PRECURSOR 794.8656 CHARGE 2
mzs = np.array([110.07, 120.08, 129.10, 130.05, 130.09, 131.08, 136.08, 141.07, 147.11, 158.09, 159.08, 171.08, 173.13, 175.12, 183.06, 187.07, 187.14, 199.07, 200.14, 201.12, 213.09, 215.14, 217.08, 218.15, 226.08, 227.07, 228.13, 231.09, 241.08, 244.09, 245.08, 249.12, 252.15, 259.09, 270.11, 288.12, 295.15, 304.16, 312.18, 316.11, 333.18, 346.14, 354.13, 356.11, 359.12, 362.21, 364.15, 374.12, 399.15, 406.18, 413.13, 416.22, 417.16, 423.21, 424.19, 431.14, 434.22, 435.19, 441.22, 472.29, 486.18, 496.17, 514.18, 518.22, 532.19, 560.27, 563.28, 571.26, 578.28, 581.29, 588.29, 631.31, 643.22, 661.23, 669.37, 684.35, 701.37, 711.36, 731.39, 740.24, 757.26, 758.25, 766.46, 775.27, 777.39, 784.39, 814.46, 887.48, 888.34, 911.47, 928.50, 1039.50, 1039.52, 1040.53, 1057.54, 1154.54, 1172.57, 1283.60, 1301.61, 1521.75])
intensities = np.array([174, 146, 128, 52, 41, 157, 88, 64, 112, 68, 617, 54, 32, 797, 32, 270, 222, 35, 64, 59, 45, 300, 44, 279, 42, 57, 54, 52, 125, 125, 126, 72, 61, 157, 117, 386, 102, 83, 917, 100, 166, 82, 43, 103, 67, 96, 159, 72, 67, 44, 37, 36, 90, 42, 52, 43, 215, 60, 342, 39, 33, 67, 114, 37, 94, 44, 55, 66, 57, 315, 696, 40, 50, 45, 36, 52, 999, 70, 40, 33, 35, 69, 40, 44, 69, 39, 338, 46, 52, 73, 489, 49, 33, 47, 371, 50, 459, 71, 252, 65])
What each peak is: H immonium at 110.07, F immonium at 120.08, a2 at 131.08, b2-H2O at 141.07, y1-NH3 at 158.09, b2 at 159.08, y1 at 175.12, internal-GE at 187.07, internal-NI-CO at 200.14, internal-ED-CO at 217.08, internal-EN-H2O at 226.08, internal-ED-H2O at 227.07, internal-NI at 228.13, internal-EE-H2O at 241.08, internal-EN at 244.09, internal-ED at 245.08, internal-EE at 259.09, b3-H2O at 270.11, b3 at 288.12, y2-NH3 at 295.15, y2 at 312.18, internal-GEE at 316.11, internal-EED-H2O at 356.11, internal-DEN at 359.12, internal-EED at 374.12, b4-H2O at 399.15, b4 at 417.16, y3-H2O at 423.21, y3-NH3 at 424.19, internal-GEED at 431.14, y3 at 441.22, b5-H2O at 514.18, b5 at 532.19, y4-NH3 at 571.26, y4 at 588.29, b6-H2O at 643.22, b6 at 661.23, y5-NH3 at 684.35, y5 at 701.37, b7-H2O at 757.26, b7-NH3 at 758.25, b7 at 775.27, y6 at 814.46, y7-NH3 at 911.47, y7 at 928.50, y8 at 1057.54, y9 at 1172.57, y10-H2O at 1283.60, y10 at 1301.61
Call: TGEEDENILFEHR
Estimated probability: 0.99
Alternative assignments: none close
Mods: none | Chemical formula: C67H101N19O26 | Theoretical neutral mass: 1587.7165 Da | Precursor mass error: +0.1 ppm | Backbone bonds with an ion: 11 of 12 | Order taken from the database: T1-G2

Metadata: The study's record names Spodoptera frugiperda and Trichoplusia ni. Recorded for this sample: strain: Sf21; material: cells; extract: tryptic peptides, high pH reversed-phase prefractionated; method: MaxQuant Andromeda peak list, HCD FTMS. The protease used was trypsin. Multiply charged fragments may be listed at their singly charged m/z, since the data were charge-deconvoluted.